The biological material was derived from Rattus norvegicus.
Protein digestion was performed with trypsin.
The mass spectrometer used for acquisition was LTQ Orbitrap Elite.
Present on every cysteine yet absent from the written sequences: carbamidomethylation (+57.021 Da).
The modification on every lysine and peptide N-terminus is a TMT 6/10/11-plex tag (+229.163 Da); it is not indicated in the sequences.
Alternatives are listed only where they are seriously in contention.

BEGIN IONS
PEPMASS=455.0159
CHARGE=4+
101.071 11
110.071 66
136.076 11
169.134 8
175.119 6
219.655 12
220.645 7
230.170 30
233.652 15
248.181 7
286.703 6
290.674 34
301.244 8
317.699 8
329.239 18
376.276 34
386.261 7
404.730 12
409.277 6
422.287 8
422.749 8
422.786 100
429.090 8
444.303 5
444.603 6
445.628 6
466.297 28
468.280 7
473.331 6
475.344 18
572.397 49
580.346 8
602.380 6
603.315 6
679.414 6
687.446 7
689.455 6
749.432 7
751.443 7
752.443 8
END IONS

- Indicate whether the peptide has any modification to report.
  No, none to report.

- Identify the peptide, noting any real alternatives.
  1) VHNVEATQHPVK (confident)

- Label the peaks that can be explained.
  [(101.071, "Imm-Q"), (110.071, "Imm-H"), (230.170, "tag ion"), (233.652, "b2^2"), (286.703, "y3^2"), (290.674, "b3^2"), (301.244, "a1"), (329.239, "b1"), (376.276, "y1"), (404.730, "b5^2"), (466.297, "b2"), (475.344, "y2"), (572.397, "y3"), (580.346, "b3"), (679.414, "b4")]